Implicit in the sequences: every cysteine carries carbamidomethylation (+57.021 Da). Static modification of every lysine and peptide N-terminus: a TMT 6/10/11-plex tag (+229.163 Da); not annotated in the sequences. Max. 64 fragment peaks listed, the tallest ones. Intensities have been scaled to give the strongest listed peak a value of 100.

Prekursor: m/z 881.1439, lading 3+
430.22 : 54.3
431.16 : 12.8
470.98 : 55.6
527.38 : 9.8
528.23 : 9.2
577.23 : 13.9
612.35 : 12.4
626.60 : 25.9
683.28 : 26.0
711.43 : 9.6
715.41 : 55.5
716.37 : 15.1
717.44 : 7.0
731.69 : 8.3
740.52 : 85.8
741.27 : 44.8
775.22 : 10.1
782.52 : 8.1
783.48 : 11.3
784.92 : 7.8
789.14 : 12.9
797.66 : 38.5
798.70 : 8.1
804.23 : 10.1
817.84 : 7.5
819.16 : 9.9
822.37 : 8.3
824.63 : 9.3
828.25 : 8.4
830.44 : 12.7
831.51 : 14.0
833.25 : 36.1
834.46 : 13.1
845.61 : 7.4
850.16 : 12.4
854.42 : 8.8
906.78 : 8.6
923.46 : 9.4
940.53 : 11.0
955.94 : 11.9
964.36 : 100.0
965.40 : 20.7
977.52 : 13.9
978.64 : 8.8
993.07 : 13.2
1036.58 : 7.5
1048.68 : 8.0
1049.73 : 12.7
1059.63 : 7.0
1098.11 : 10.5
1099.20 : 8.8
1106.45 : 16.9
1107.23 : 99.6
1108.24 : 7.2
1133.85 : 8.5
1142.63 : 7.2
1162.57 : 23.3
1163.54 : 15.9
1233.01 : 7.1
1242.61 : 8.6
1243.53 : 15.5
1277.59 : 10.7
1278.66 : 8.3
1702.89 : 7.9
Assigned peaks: y4+ = 430.22, y7+ +GLD = 715.41, y8+ +D = 830.44, y9+ +F = 977.52, y10+ +A = 1048.68, y11+ +N = 1162.57, y12+ +D = 1277.59, b7+ = 940.53, b7++ = 470.98, b9++ +LV = 577.23, b10++ +V = 626.60, b11++ +L = 683.28, b12++ +D = 740.52, b13++ +N = 797.66, b14++ +A = 833.25, b15++ +F = 906.78, b16++ +D = 964.36, b5-NH3+ = 711.43, b7-NH3+ = 923.46, b8-NH3+ = 1036.58, b12-H2O++ = 731.69, b8++ or y5-H2O+ = 527.38, y4+ 13C = 431.16, y7+ 13C = 716.37, y9+ 13C = 978.64, y11+ 13C = 1163.54, y12+ 13C = 1278.66
Likeliest peptide: ALSARPDLVVLDNAFDGLDAPSR [near certain]
Formula: C113[13C]4H190N31[15N]O37; Precursor error: +0.9 ppm; Matched intensity: 58%; Backbone bonds with an ion: 10 of 22; Protein: ABC transporter domain-containing protein (PCAL00307_LOCUS21866, A0A7S4A7M1); Location: 145-167; Protein's organism: Pelagomonas calceolata; Measured neutral mass: 2640.410 Da; Residues whose order the peaks leave open: A1-D7, L8-V9, G17-D19, A20-R23

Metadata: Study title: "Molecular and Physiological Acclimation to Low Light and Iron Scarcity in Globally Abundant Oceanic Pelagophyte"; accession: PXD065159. The sample was prepared from Pelagomonas calceolata. Sample conditions: strain: CCMP1756; material: cells; medium: Aquil synthetic seawater; mixed conditions: iron replete, deplete and resupply at high and low light, day and night, plus pooled reference; fraction: 9. Proteins were cut into peptides with trypsin. The instrument was LTQ Orbitrap Velos, and the fragmentation method was CID. Low-resolution MS/MS; allow 0.5 m/z on fragment masses.